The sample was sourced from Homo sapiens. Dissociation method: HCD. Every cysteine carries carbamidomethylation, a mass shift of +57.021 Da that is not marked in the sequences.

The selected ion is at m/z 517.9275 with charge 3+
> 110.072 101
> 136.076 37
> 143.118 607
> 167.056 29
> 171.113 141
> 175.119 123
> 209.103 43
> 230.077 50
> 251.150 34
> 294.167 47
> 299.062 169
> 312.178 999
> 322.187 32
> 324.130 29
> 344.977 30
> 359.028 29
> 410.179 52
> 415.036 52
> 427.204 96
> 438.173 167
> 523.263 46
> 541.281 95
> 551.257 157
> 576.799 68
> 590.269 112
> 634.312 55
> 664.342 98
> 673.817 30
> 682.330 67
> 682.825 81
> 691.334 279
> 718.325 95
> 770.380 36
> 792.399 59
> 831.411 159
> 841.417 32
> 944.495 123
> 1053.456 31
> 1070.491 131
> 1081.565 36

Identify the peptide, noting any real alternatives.
AVNDAHLLQYN[Deamidated]HR, probability 99%

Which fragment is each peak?
y(1) +R at 175.119, y(2) +H at 312.178, y(3) +N[Deamidated] at 427.204, y(4) +Y at 590.269, y(5) +Q at 718.325, y(6) +L at 831.411, y(7) +L at 944.495, y(8)^2 +H at 541.281, y(9)^2 +A at 576.799, y(10)^2 +D at 634.312, y(11)^2 +N at 691.334, b(2) +AV at 171.113, y(2)-18 at 294.167, y(3)-17 at 410.179, y(11)-18^2 at 682.330, y(11)-17^2 at 682.825, a(2) at 143.118, int. AH at 209.103, int. ND at 230.077, int. HL at 251.150, int. AHL at 322.187, int. DAH at 324.130, int. NDAH at 438.173, immonium H at 110.072, immonium Y at 136.076

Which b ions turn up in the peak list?
b2.

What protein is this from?
Galectin-3 (LGALS3, P17931), residues 212 to 224.

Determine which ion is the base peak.
At m/z 312.178: y(2), corresponding to the last 2 residues (HR), charge 1+.

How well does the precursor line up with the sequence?
Error +1.1 ppm vs. calculated m/z 517.9269.